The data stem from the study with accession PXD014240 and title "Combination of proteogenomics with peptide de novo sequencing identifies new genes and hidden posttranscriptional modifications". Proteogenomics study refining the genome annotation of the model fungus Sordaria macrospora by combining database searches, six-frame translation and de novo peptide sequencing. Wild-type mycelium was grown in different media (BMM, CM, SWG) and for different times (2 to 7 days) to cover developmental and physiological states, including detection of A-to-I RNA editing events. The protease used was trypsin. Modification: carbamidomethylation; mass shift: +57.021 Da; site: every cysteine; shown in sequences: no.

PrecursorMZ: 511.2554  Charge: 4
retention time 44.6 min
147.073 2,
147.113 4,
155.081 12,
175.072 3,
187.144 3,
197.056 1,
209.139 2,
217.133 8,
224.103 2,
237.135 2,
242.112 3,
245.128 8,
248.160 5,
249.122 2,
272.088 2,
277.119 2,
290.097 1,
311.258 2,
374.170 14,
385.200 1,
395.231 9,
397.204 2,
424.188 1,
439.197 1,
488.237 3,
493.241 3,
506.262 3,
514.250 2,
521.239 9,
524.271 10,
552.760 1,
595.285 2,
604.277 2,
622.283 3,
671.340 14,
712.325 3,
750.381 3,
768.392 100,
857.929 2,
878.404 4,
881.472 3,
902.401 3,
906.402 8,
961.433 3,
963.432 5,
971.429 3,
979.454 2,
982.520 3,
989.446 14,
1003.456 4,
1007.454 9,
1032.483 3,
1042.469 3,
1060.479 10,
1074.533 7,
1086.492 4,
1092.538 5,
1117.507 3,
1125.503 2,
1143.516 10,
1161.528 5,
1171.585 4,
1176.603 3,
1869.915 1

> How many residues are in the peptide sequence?
It contains 19 residues.

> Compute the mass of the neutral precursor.
Result 2040.992 Da; calc: (m/z − 1.00728) × 4.

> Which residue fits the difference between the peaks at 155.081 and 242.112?
The gap equals 87.031 and corresponds to serine (S), which has a residue mass of 87.032.

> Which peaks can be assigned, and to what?
147.113 -> y1 +K; 248.160 -> y2 +T; 395.231 -> y3 +F; 524.271 -> y4 +E; 671.340 -> y5 +F; 768.392 -> y6 +P; 881.472 -> y7 +I; 982.520 -> y8 +T; 1176.603 -> y10 +GH; 155.081 -> b2 +GP; 242.112 -> b3 +S; 1060.479 -> b11; 1161.528 -> b12 +T; 506.262 -> y4-H2O; 750.381 -> y6-H2O; 1869.915 -> y17-H2O; 224.103 -> b3-H2O; 1042.469 -> b11-H2O; 1143.516 -> b12-H2O; 1032.483 -> a11; 175.072 -> internal SS; 209.139 -> internal VH-CO; 217.133 -> internal PF-CO; 237.135 -> internal VH; 245.128 -> internal PF; 249.122 -> internal FT; 272.088 -> internal SSD-H2O; 277.119 -> internal FE; 290.097 -> internal SSD; 374.170 -> internal PFE; 424.188 -> internal FEF; 521.239 -> internal PFEF; 622.283 -> internal PFEFT

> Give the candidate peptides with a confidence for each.
GPSSDSVHVGHTIPFEFTK, probability 99%

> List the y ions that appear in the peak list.
y1, y2, y3, y4, y5, y6, y7, y8 and y10.

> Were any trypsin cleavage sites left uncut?
No missed cleavages.

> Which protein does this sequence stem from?
Tryptophan--tRNA ligase, cytoplasmic (SMACR_06611, A0A8S8ZID7), residues 112 to 130.

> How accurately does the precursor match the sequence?
Calculated m/z: 511.2549; error: +1.0 ppm.